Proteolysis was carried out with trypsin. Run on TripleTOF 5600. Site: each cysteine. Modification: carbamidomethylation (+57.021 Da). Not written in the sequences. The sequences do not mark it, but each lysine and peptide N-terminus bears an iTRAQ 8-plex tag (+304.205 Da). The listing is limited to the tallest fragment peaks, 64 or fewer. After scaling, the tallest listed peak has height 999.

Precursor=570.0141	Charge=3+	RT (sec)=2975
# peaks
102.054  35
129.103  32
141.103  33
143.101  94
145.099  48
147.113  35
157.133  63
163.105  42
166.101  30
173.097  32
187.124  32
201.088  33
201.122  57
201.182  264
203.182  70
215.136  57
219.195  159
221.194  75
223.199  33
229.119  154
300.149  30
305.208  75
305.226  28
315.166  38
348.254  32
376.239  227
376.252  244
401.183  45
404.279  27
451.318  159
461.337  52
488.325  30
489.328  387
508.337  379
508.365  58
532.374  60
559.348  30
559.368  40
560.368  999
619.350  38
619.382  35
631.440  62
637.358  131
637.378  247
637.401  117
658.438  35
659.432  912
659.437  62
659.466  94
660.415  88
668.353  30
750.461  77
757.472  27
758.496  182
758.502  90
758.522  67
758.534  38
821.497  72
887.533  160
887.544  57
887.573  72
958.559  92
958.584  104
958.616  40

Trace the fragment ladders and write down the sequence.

The precursor has m/z 570.0141 and charge 3+, which gives a neutral mass of 1707.020 Da.

The y ladder begins at 19.018 (water plus a proton) and is read from the C-terminus:
y1 451.318: +432.300 = K(+304.21)
y2 508.337: +57.019 = G
y3 637.378: +129.041 = E
y4 750.461: +113.083 = L/I
y5 821.497: +71.036 = A
From the final y ion to the full peptide (MH+): 886.53 = an open gap

With a proton (1.007) as the starting point, the b ladder from the N-terminus reads:
b1 376.252: +375.245 = A with the terminal +304.21
b2 489.328: +113.076 = L/I
b3 560.368: +71.040 = A
b4 659.437: +99.069 = V
b5 758.502: +99.065 = V
b6 887.544: +129.042 = E
b7 958.584: +71.040 = A

Sequence matched: ALAVVEALEGK (theoretical mass 1707.039 Da). The mass differences alone cannot distinguish L from I.

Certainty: confident
Assignments: 451.318: y1, 508.337: y2, 637.378: y3, 750.461: y4, 821.497: y5, 376.252: b1, 489.328: b2, 560.368: b3, 659.437: b4, 758.502: b5, 887.544: b6, 958.584: b7, 348.254: a1, 461.337: a2, 532.374: a3, 631.440: a4, 201.122: internal VE-28, 229.119: internal VE, 102.054: immonium E, 305.208: cleaved tag